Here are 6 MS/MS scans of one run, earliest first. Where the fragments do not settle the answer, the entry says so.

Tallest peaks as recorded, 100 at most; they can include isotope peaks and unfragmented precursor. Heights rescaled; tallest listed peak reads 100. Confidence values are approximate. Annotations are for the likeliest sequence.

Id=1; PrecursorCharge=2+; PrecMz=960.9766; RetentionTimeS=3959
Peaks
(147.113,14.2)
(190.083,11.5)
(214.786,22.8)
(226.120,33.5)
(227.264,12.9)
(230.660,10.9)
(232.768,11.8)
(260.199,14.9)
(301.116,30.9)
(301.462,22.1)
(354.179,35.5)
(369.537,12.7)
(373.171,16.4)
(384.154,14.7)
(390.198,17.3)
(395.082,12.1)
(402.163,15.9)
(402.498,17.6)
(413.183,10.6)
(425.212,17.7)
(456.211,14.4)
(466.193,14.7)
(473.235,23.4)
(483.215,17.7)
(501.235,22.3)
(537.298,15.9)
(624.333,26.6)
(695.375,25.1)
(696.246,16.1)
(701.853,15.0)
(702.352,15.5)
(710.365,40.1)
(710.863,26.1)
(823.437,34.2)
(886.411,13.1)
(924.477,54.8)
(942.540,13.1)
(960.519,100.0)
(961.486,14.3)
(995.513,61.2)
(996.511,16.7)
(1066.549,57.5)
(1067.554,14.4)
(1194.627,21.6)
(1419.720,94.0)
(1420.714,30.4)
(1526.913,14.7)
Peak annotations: 147.11 is y1, 260.20 is y2, 537.30 is y5, 624.33 is y6, 695.38 is y7, 823.44 is y9, 924.48 is y10, 995.51 is y11, 1066.55 is y12, 1419.72 is y15, 710.37 is y15^2+, 373.17 is b4, 501.24 is b5, 701.85 is y15-17^2+, 483.22 is b5-18, 473.24 is a5, 226.12 is internal QP, 301.12 is internal N(deam)GQ, 354.18 is internal QPQ, 402.16 is internal TN(deam)GQ, 425.21 is internal PQQA, 702.35 is y15-17^2+ M+1, 710.86 is y15^2+ M+1, 996.51 is y11 M+1, 1067.55 is y12 M+1, 1420.71 is y15 M+1
Top hit: VTN(deam)GQPQQAATGAASGGYIK via the M+1 peak
Certainty: 90%
Competing matches: none close
Calculated monoisotopic mass: 1918.9385 Da

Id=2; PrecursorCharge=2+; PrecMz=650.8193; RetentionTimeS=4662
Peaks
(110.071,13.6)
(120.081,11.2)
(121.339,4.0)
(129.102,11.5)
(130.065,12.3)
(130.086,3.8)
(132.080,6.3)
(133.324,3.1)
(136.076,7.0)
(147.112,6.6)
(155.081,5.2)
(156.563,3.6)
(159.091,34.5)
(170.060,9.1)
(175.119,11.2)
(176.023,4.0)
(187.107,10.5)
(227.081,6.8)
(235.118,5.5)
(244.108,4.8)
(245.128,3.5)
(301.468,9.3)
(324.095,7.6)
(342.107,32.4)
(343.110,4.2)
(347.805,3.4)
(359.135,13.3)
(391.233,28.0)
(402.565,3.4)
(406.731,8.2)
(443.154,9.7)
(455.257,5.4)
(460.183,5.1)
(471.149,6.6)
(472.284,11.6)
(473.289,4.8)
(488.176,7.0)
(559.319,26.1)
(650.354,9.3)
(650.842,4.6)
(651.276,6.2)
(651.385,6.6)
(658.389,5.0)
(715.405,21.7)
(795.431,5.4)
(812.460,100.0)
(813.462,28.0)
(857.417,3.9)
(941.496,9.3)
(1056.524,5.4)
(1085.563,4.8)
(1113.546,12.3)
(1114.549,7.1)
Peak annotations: 175.12 is y1, 472.28 is y4, 559.32 is y5, 658.39 is y6, 715.41 is y7, 812.46 is y8, 406.73 is y8^2+, 941.50 is y9, 1056.52 is y10, 1113.55 is y11, 244.11 is b2, 359.14 is b3, 488.18 is b4, 455.26 is y4-17, 795.43 is y8-17, 460.18 is a4, 155.08 is internal PG, 187.11 is internal VS, 159.09 is imm W, 473.29 is y4 M+1, 813.46 is y8 M+1, 1114.55 is y11 M+1
Top hit: WGDEPGVSPSIR via the M+1 peak
Certainty: 99%
Competing matches: none close
Calculated monoisotopic mass: 1298.6255 Da

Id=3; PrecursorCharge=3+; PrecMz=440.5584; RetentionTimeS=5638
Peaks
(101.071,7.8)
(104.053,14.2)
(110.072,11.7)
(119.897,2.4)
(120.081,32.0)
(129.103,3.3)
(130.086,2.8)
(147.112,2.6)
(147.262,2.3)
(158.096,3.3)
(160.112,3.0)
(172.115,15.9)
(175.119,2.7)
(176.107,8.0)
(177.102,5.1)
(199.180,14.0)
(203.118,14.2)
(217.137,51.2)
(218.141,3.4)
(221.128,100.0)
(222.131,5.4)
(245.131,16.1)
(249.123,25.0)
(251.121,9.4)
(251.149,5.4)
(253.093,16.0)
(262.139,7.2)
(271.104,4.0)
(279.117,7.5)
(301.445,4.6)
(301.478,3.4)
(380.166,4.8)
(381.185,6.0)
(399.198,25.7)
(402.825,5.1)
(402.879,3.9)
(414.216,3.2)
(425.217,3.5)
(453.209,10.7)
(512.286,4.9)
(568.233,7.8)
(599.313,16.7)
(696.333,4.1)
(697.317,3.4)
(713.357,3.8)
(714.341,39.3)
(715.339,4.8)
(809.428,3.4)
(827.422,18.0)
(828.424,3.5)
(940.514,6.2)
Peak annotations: 147.11 is y1, 262.14 is y2, 399.20 is y3, 512.29 is y4, 599.31 is y5, 714.34 is y6, 827.42 is y7, 414.22 is y7^2+, 940.51 is y8, 249.12 is b2, 380.17 is b3, 129.10 is y1-18, 130.09 is y1-17, 381.19 is y3-18, 696.33 is y6-18, 697.32 is y6-17, 221.13 is a2, 217.14 is internal ML-28, 245.13 is internal ML, 251.12 is internal FM-28, 251.15 is internal LH, 253.09 is internal HD, 279.12 is internal FM, 453.21 is internal N(deam)SLH, 104.05 is imm M, 110.07 is imm H, 120.08 is imm F, 218.14 is internal ML-28 M+1, 222.13 is a2 M+1, 715.34 is y6 M+1, 828.42 is y7 M+1
Top hit: TFMLIN(deam)SLHDK
Certainty: 99%
Competing matches: none close
Calculated monoisotopic mass: 1318.6591 Da

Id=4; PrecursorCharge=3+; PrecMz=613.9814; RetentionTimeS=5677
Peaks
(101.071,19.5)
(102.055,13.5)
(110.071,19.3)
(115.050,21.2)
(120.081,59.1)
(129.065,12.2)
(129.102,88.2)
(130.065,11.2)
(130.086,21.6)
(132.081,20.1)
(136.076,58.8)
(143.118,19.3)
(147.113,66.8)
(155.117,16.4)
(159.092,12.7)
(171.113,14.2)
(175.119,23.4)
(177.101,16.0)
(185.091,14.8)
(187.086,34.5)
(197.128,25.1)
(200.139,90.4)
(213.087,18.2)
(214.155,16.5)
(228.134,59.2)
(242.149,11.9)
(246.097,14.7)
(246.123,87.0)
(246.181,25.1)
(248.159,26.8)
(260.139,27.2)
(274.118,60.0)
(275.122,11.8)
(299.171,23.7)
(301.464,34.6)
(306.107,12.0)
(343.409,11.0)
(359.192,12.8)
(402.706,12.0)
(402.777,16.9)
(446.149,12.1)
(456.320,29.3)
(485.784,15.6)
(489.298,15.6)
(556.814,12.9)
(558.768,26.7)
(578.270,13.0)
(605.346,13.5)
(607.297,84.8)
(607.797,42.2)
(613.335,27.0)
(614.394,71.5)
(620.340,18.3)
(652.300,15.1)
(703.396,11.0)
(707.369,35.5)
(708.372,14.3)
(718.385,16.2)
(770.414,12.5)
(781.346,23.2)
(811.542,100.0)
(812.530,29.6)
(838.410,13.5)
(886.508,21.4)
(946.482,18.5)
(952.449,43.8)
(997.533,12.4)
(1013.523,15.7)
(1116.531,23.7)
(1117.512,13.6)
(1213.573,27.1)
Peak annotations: 147.11 is y1, 718.39 is y6, 1116.53 is y10, 558.77 is y10^2+, 1213.57 is y11, 607.30 is y11^2+, 228.13 is b2, 299.17 is b3, 129.10 is y1-18, 130.09 is y1-17, 838.41 is b16-17^2+, 200.14 is a2, 110.07 is imm H, 136.08 is imm Y, 607.80 is y11^2+ M+1
Top hit: NIAVLDPPDADHLYSAK via the M+1 peak
Certainty: 90%
Competing matches: none close
Calculated monoisotopic mass: 1837.9210 Da

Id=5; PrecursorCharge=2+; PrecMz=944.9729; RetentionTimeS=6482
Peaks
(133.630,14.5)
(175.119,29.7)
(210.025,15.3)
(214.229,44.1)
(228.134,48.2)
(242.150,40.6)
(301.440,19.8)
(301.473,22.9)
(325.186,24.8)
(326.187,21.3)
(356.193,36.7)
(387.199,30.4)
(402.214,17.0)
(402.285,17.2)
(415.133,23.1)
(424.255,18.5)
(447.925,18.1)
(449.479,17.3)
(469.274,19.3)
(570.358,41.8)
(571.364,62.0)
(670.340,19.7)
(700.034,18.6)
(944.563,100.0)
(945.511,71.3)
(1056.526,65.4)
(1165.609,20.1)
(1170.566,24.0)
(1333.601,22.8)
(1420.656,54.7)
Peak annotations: 175.12 is y1, 387.20 is y3, 1056.53 is y9, 1170.57 is y10, 1420.66 is y12, 228.13 is b2, 356.19 is b3, 469.27 is b4, 670.34 is internal PEDLSK
Top hit: (carb)-AIQISYNPEDLSKPDR
Certainty: 35%
Competing matches: none close

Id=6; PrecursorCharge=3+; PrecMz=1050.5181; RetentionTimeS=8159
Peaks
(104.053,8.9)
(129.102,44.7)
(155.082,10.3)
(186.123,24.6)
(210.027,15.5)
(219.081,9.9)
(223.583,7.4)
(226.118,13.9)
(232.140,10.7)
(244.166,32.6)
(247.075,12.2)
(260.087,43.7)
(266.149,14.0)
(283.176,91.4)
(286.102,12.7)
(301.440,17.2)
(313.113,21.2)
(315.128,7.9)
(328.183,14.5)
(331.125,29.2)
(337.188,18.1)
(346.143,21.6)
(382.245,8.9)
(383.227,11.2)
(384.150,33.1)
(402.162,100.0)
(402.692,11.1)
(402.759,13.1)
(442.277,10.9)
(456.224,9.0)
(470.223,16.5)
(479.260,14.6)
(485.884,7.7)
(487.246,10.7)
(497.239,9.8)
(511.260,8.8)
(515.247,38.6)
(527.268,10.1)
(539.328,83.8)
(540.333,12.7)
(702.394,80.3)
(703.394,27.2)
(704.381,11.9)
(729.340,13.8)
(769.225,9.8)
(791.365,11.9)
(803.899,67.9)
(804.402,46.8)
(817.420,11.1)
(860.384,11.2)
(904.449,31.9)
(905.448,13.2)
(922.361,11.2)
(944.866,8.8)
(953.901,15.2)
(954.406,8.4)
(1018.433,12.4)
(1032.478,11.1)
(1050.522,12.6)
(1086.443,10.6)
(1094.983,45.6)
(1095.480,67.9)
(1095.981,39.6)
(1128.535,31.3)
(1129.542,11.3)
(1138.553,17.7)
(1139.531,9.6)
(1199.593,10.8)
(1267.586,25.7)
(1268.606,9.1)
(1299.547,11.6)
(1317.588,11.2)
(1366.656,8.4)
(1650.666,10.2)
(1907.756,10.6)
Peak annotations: 244.17 is y2, 1128.54 is y10, 1199.59 is y11, 803.90 is y16^2+, 791.37 is b7, 129.10 is y1-18, 104.05 is imm M, 804.40 is y16^2+ M+1, 1129.54 is y10 M+1
Top hit: IQDVGFMPMGAVAPGAPPAAAAPEATEEDLPK via the M+1 peak
Certainty: 60%
Competing matches: none close

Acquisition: Sample origin: Sus scrofa domesticus. The protease used was trypsin. Instrument and fragmentation method: Q Exactive HF, HCD.